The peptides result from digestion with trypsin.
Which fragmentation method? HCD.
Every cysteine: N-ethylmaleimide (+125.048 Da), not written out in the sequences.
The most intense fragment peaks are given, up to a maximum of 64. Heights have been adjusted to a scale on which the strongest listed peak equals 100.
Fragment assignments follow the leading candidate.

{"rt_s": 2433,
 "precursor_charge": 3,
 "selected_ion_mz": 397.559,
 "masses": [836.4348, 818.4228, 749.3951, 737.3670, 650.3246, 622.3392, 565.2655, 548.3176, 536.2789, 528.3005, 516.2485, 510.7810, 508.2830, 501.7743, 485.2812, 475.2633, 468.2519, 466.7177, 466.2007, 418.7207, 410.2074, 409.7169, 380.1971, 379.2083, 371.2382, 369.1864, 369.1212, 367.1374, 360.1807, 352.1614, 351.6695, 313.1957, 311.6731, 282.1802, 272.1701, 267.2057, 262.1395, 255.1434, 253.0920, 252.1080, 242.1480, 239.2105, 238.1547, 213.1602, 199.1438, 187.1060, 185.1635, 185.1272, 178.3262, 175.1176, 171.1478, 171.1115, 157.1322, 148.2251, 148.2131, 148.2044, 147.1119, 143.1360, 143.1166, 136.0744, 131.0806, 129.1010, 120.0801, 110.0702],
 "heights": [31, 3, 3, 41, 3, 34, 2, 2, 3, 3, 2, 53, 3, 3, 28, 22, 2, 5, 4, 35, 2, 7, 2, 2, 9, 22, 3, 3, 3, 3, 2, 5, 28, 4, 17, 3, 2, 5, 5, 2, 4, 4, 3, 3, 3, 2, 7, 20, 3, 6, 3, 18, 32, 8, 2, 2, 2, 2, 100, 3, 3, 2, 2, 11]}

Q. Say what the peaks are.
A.
175.1176,y1 +R
272.1701,y2 +P
371.2382,y3 +V
485.2812,y4 +N
622.3392,y5 +H
311.6731,y5 2+
737.3670,y6 +D
369.1864,y6 2+
836.4348,y7 +V
418.7207,y7 2+
475.2633,y8 2+ +L
510.7810,y9 2+ +A
171.1115,b2 +GI
242.1480,b3 +A
255.1434,y2-NH3
468.2519,y4-NH3
360.1807,y6-H2O 2+
818.4228,y7-H2O
409.7169,y7-H2O 2+
410.2074,y7-NH3 2+
501.7743,y9-H2O 2+
143.1166,a2
157.1322,int(IA-CO)
185.1272,int(IA)
185.1635,int(LV-CO)
213.1602,int(LV)
252.1080,int(HN)
253.0920,int(DH)
352.1614,int(VDH)
367.1374,int(DHN)
466.2007,int(VDHN)
110.0702,immonium H

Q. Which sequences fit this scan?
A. GIALVDHNVPR (0.99)

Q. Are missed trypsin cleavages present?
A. None were missed.

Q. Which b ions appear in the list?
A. b2 and b3.

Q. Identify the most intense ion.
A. Ion a2 is the peak at m/z 143.1166: the first 2 residues (GI), charge 1+, minus CO.